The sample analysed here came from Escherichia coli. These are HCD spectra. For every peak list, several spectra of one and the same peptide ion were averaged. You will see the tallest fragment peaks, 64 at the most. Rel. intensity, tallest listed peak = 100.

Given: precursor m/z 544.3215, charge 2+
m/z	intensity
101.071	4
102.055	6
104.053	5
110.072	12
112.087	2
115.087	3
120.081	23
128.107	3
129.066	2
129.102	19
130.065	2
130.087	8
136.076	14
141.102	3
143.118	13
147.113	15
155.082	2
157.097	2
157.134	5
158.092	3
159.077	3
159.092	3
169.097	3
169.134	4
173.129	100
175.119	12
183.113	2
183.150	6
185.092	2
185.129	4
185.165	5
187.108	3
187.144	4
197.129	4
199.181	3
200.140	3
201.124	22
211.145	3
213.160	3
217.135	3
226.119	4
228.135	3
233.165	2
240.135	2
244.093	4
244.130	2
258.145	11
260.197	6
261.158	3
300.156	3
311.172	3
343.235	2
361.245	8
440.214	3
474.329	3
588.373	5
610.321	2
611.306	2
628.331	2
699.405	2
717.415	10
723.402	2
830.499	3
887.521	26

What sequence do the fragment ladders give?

For precursor m/z 544.3215 and charge 2+: neutral mass 1086.628 Da.

y series, C-terminal end first, starting from the mass of water plus a proton (19.018):
y1 147.113: +128.095 = K
y2 260.197: +113.084 = L/I
y3 361.245: +101.048 = T
y4 474.329: +113.084 = L/I
y5 588.373: +114.044 = N
y6 717.415: +129.042 = E
y7 830.499: +113.084 = L/I
y8 887.521: +57.022 = G
Difference between MH+ and the last y ion: 200.11 = tentatively L/I + S, or T + V, order unknown

b series, read from the N-terminus, beginning at a proton (1.007):
b2 201.124: +200.117 = tentatively L/I + S, or T + V, order unknown
b3 258.145: +57.021 = G

Combined: (200.117 Da)GLENLTLK. These steps give only the mass of each gap. Any L could be I.

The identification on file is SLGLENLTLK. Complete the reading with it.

SL accounts for the 200.117 gap (calc. 200.116).
Total: 1086.628 Da calculated, 1086.628 Da from the precursor.

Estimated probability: 0.99
Fragment matches: 147.113 y1; 260.197 y2; 361.245 y3; 474.329 y4; 588.373 y5; 717.415 y6; 830.499 y7; 887.521 y8; 201.124 b2; 258.145 b3; 129.102 y1-H2O; 130.087 y1-NH3; 343.235 y3-H2O; 699.405 y6-H2O; 183.113 b2-H2O; 240.135 b3-H2O; 173.129 a2; 200.140 internal NL-CO; 228.135 internal NL; 244.093 internal EN; 300.156 internal GLE; 102.055 imm(E)